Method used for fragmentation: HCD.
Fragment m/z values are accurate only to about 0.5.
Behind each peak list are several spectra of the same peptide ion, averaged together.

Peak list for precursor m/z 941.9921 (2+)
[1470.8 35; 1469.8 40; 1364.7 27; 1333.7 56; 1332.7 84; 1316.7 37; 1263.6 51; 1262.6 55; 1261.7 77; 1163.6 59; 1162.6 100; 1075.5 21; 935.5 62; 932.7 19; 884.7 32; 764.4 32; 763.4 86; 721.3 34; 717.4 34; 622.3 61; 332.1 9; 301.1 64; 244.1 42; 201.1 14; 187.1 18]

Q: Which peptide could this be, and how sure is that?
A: DQGIHAVNLGDSGFVVVR
Confidence in the match: 0.99

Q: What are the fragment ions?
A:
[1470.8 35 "y14 13C"; 1469.8 40 "y14"; 1364.7 27 "unknown"; 1333.7 56 "y13 13C"; 1332.7 84 "y13"; 1316.7 37 "unknown"; 1263.6 51 "unknown"; 1262.6 55 "y12 13C"; 1261.7 77 "y12"; 1163.6 59 "y11 13C"; 1162.6 100 "y11"; 1075.5 21 "unknown"; 935.5 62 "y9"; 932.7 19 "precursor-18^2"; 884.7 32 "y17^2"; 764.4 32 "y7 13C"; 763.4 86 "y7"; 721.3 34 "b7"; 717.4 34 "unknown"; 622.3 61 "b6"; 332.1 9 "unknown"; 301.1 64 "b3"; 244.1 42 "b2"; 201.1 14 "unknown"; 187.1 18 "unknown"]

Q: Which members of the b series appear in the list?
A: b2, b3, b6 and b7.